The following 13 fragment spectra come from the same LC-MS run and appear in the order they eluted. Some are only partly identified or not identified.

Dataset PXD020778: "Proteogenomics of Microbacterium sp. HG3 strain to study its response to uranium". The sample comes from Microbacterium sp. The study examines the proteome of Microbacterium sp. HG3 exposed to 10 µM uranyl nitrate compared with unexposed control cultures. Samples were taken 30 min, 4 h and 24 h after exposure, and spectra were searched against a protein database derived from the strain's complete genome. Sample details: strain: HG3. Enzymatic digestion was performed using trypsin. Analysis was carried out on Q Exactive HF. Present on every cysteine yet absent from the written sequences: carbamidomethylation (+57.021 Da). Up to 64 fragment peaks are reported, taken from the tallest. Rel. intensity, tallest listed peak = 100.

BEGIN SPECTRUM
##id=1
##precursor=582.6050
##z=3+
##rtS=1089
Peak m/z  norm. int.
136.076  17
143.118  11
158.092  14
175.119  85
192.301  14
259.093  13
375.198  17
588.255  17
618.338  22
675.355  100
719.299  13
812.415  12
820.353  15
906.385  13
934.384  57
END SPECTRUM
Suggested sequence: GRMENMTNHGTGWVR
Certainty: 99%
Molecular formula: C71H112N26O22S2
Calculated mass: 1744.7886 Da
Precursor mass error: +2.6 ppm
Cleavages seen: 7 of 14
Neutral mass: 1744.793 Da
Peaks accounted for:
675.355 → y6
175.119 → y1
934.384 → b8
618.338 → y5
588.255 → b5
820.353 → b7
158.092 → y1-NH3
906.385 → a8
719.299 → b6
812.415 → y7

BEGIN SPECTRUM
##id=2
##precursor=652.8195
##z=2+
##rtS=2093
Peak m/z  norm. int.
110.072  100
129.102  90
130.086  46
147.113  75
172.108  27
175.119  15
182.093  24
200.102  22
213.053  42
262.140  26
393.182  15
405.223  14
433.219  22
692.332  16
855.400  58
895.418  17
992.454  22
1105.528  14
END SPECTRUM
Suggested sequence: QALHYALDMDK
Certainty: 99%
Molecular formula: C57H89N15O18S
Calculated mass: 1303.6231 Da
Precursor mass error: +1.1 ppm
Cleavages seen: 7 of 10
Neutral mass: 1303.624 Da
Peaks accounted for:
110.072 → imm(H)
129.102 → y1-H2O
147.113 → y1
855.400 → y7
130.086 → y1-NH3
172.108 → a2
262.140 → y2
182.093 → b2-H2O
200.102 → b2
433.219 → b4-NH3
992.454 → y8
895.418 → b8-NH3
692.332 → y6
393.182 → y3
1105.528 → y9

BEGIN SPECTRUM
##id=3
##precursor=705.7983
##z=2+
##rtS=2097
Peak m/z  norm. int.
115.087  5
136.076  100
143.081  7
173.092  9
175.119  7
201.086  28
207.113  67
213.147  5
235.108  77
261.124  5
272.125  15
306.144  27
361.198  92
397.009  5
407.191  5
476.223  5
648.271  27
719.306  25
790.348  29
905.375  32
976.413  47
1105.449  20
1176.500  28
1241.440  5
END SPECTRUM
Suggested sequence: YAAEADAAGDDWR
Certainty: 99%
Molecular formula: C60H83N17O23
Calculated mass: 1409.5848 Da
Precursor mass error: -1.9 ppm
Cleavages seen: 10 of 12
Neutral mass: 1409.582 Da
Peaks accounted for:
136.076 → imm(Y)
361.198 → y2
235.108 → b2
207.113 → a2
976.413 → y9
905.375 → y8
790.348 → y7
1176.500 → y11
201.086 → internal AE
306.144 → b3
648.271 → y5
719.306 → y6
1105.449 → y10
272.125 → internal AAE
173.092 → internal AE-CO
143.081 → internal AA
175.119 → y1
476.223 → y3
115.087 → internal AA-CO

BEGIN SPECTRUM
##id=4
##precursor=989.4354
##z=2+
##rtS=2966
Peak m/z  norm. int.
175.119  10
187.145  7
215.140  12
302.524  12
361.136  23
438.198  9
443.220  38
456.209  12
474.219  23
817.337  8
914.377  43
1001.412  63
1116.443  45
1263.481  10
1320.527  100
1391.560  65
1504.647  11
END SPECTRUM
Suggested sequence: LTGSDLAGFDSPGSDDHMR
Certainty: 99%
Molecular formula: C81H124N24O32S
Calculated mass: 1976.8534 Da
Precursor mass error: +1.4 ppm
Cleavages seen: 10 of 18
Neutral mass: 1976.856 Da
Peaks accounted for:
1320.527 → y12
1391.560 → y13
1001.412 → y9
1116.443 → y10
914.377 → y8
443.220 → y3
474.219 → b5
361.136 → internal TGSD
215.140 → b2
456.209 → b5-H2O
1504.647 → y14
175.119 → y1
817.337 → y7
187.145 → a2

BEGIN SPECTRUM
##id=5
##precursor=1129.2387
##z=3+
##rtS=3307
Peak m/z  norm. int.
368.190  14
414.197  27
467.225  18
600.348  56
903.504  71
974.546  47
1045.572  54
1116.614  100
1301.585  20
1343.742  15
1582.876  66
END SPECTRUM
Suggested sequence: AASTTAPSEAQHTNAHIDPAAQVAAAGFVPVQTR
Certainty: 60%
Neutral mass: 3384.694 Da
Peaks accounted for:
1116.614 → y11
903.504 → y8
1582.876 → y16
600.348 → y5
1045.572 → y10
974.546 → y9
414.197 → b5-H2O
1343.742 → y13
368.190 → internal PAAQ

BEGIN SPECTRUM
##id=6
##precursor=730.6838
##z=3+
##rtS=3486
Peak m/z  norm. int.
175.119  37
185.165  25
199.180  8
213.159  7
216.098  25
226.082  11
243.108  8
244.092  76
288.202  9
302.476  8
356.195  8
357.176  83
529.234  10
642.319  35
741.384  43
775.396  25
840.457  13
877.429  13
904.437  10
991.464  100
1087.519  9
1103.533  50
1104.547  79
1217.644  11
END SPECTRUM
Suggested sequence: RAADDLVVSCPECGCILVR
Certainty: 90%
Molecular formula: C89H152N28O30S3
Calculated mass: 2189.0391 Da
Precursor mass error: -4.4 ppm
Cleavages seen: 7 of 18
Neutral mass: 2189.030 Da
Peaks accounted for:
1103.533 → y9
741.384 → b7
175.119 → y1
642.319 → b6
840.457 → b8
877.429 → y7
529.234 → b5
1087.519 → b10

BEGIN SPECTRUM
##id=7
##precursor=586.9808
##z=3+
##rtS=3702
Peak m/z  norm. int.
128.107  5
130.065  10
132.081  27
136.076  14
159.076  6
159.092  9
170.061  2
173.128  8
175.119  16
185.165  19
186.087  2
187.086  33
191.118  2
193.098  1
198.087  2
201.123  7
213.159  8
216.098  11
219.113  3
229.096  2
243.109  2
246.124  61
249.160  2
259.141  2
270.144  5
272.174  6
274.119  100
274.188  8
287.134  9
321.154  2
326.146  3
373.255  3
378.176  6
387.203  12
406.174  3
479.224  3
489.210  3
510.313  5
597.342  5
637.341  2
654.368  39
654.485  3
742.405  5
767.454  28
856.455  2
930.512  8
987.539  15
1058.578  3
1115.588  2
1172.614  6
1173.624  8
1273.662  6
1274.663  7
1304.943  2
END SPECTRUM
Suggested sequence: SWIVTGGAGYIGSHVVR
Certainty: 99%
Molecular formula: C80H123N23O22
Calculated mass: 1757.9213 Da
Precursor mass error: -0.4 ppm
Cleavages seen: 15 of 16
Neutral mass: 1757.921 Da
Peaks accounted for:
274.119 → b2
246.124 → a2
654.368 → y6
767.454 → y7
185.165 → internal IV-CO
175.119 → y1
987.539 → y9
136.076 → imm(Y)
387.203 → b3
216.098 → internal TGG
287.134 → internal TGGA
159.092 → imm(W)
213.159 → internal IV
274.188 → y2
173.128 → internal VT-CO
1173.624 → y12 13C
930.512 → y8
201.123 → internal VT
1274.663 → y13 13C
1172.614 → y12
159.076 → internal TG
1273.662 → y13
597.342 → y5
510.313 → y4
373.255 → y3
1058.578 → y10
1115.588 → y11
198.087 → internal TGG-H2O
243.109 → internal GGAG
637.341 → y13^2
186.087 → internal GGA

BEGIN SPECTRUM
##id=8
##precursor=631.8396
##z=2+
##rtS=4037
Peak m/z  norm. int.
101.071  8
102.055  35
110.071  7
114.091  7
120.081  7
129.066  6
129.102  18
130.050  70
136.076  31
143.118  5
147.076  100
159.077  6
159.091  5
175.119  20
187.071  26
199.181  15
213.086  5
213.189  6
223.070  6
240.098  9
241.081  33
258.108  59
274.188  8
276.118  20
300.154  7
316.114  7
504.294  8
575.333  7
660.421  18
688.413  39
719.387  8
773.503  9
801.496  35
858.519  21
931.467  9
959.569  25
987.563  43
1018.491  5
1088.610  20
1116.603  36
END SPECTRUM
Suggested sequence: FRVTAILGEEQ
Certainty: 99%
Molecular formula: C56H91N15O18
Calculated mass: 1261.6667 Da
Precursor mass error: -1.6 ppm
Cleavages seen: 7 of 10
Neutral mass: 1261.665 Da
Peaks accounted for:
147.076 → y1
130.050 → y1-NH3
258.108 → y2-H2O
987.563 → b9
688.413 → b6
1116.603 → b10
102.055 → imm(E)
801.496 → b7
187.071 → internal GE
959.569 → a9
858.519 → b8
1088.610 → a10
276.118 → y2
660.421 → a6
773.503 → a7
101.071 → imm(Q)
504.294 → b4
120.081 → imm(F)
300.154 → internal LGE
575.333 → b5
316.114 → internal GEE
129.066 → y1-H2O
159.077 → internal GE-CO

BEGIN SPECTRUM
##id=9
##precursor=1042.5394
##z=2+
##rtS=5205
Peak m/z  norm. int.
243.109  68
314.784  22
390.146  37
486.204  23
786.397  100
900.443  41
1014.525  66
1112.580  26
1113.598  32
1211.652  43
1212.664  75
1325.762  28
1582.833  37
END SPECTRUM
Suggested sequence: NGAM[Oxidation]LGEAIVVLNPDAADGLK
Certainty: 90%
Molecular formula: C89H150N24O31S
Calculated mass: 2083.0620 Da
Precursor mass error: +1.1 ppm
Cleavages seen: 6 of 20
Neutral mass: 2083.064 Da
Peaks accounted for:
786.397 → y8
243.109 → b3
1211.652 → y12
900.443 → y9
390.146 → b4
1112.580 → y11
486.204 → b5-NH3

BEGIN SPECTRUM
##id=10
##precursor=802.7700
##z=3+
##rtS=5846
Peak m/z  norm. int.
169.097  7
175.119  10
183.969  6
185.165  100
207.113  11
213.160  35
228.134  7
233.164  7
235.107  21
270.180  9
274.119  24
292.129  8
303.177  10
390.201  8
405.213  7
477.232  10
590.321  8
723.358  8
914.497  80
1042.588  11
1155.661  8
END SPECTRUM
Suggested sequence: VLGSFLFTGDDVLKPAGVLSGGEK
Certainty: 90%
Molecular formula: C110H176N26O34
Calculated mass: 2405.2842 Da
Precursor mass error: +1.6 ppm
Cleavages seen: 8 of 23
Neutral mass: 2405.288 Da
Peaks accounted for:
185.165 → a2
914.497 → y10
213.160 → b2
274.119 → internal GSF-H2O
235.107 → internal SF
207.113 → internal SF-CO
1042.588 → y11
477.232 → y5
270.180 → b3
390.201 → y4
1155.661 → y12
590.321 → y6
292.129 → internal GSF
169.097 → internal PA
405.213 → internal LGSF
228.134 → internal AGV

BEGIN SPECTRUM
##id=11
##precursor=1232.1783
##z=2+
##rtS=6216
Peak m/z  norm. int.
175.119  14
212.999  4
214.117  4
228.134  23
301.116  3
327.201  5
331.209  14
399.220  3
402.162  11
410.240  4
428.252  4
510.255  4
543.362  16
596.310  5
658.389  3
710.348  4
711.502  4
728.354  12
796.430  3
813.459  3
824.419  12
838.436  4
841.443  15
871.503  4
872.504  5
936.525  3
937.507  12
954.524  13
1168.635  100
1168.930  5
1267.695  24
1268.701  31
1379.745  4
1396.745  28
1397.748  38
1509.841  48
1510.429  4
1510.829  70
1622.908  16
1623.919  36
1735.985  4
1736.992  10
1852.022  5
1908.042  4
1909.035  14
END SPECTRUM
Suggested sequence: LNVTQGDLIIEVPAENVDLVGVR
Certainty: 99%
Molecular formula: C108H183N29O36
Calculated mass: 2462.3381 Da
Precursor mass error: +1.6 ppm
Cleavages seen: 15 of 22
Neutral mass: 2462.342 Da
Peaks accounted for:
1168.635 → y11
1509.841 → y14
1397.748 → y13 13C
1268.701 → y12 13C
1396.745 → y13
1267.695 → y12
228.134 → b2
543.362 → y5
1622.908 → y15
841.443 → b8
175.119 → y1
331.209 → y3
954.524 → b9
728.354 → b7
937.507 → b9-NH3
824.419 → b8-NH3
402.162 → internal TQGD
327.201 → b3
596.310 → b6-NH3
428.252 → b4
1908.042 → y18
710.348 → b7-H2O
1735.985 → y16
410.240 → b4-H2O
871.503 → y8
214.117 → internal NV
399.220 → internal GDLI
936.525 → b9-H2O
658.389 → y6
301.116 → internal QGD

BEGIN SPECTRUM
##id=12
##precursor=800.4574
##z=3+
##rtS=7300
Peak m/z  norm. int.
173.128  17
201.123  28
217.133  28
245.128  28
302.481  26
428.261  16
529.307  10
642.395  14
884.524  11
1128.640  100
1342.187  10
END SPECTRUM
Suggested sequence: SIVQSTVGTITAIPFLEITPGVR
Certainty: 90%
Molecular formula: C109H183N27O33
Calculated mass: 2398.3472 Da
Precursor mass error: +1.3 ppm
Cleavages seen: 6 of 22
Neutral mass: 2398.350 Da
Peaks accounted for:
1128.640 → y10
201.123 → b2
245.128 → internal PF
217.133 → internal PF-CO
173.128 → a2
428.261 → y4
642.395 → y6
884.524 → y8
529.307 → y5

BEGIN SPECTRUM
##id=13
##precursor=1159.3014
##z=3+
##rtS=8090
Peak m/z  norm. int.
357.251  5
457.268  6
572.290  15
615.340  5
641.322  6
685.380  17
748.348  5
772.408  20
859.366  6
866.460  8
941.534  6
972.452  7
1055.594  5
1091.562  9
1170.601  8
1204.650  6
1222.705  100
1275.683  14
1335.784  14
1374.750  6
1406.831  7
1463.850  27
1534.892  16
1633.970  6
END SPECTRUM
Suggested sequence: LTELDLSPANYNGGGQIVVAGALPALAALAEEPLK
Certainty: 90%
Molecular formula: C156H255N39O50
Calculated mass: 3474.8610 Da
Precursor mass error: +6.1 ppm
Cleavages seen: 13 of 34
Neutral mass: 3474.882 Da
Peaks accounted for:
1222.705 → y12
1463.850 → y15
772.408 → b7
685.380 → b6
1534.892 → y16
572.290 → b5
1335.784 → y13
1406.831 → y14
457.268 → b4
941.534 → y9
1633.970 → y17
357.251 → y3
615.340 → y5